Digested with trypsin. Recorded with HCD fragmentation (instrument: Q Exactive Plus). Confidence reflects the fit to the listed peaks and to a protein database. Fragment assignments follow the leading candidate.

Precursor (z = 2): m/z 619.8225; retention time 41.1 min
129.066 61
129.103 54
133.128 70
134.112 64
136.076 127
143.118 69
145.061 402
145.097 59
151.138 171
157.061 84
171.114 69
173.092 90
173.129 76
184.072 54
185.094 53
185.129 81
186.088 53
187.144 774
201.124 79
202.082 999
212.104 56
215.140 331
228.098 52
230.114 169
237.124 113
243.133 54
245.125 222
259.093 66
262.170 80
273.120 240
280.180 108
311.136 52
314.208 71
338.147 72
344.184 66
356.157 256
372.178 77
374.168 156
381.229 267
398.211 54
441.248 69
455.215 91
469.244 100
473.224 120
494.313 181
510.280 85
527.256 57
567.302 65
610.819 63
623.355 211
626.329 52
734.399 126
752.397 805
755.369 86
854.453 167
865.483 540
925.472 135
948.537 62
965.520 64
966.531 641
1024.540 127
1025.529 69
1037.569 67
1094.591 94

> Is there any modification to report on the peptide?
Yes: a SILAC label on K12.

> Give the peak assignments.
151.138 is y1; 280.180 is y2; 381.229 is y3; 494.313 is y4; 623.355 is y5; 752.397 is y6; 865.483 is y7; 966.531 is y8; 1037.569 is y9; 1094.591 is y10; 145.061 is b2; 202.082 is b3; 273.120 is b4; 374.168 is b5; 133.128 is y1-18; 134.112 is y1-17; 262.170 is y2-18; 510.280 is y9-18^2+; 567.302 is y11-18^2+; 184.072 is b3-18; 356.157 is b5-18; 469.244 is b6-18; 245.125 is a4; 610.819 is parent-18^2+; 129.066 is internal GA; 145.097 is internal AT-28; 173.092 is internal AT; 186.088 is internal GGA; 187.144 is internal TI-28; 212.104 is internal GAT-18; 215.140 is internal TI; 230.114 is internal GAT; 243.133 is internal IE; 259.093 is internal EE; 344.184 is internal TIE; 372.178 is internal IEE; 473.224 is internal TIEE

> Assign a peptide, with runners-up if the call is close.
SGGATIEELTEK(+4.03)
Confidence: 0.99
Other possibilities: none

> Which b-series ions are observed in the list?
b2, b3, b4 and b5.

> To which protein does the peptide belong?
Protein SON (SON, P18583), residues 2097 to 2108.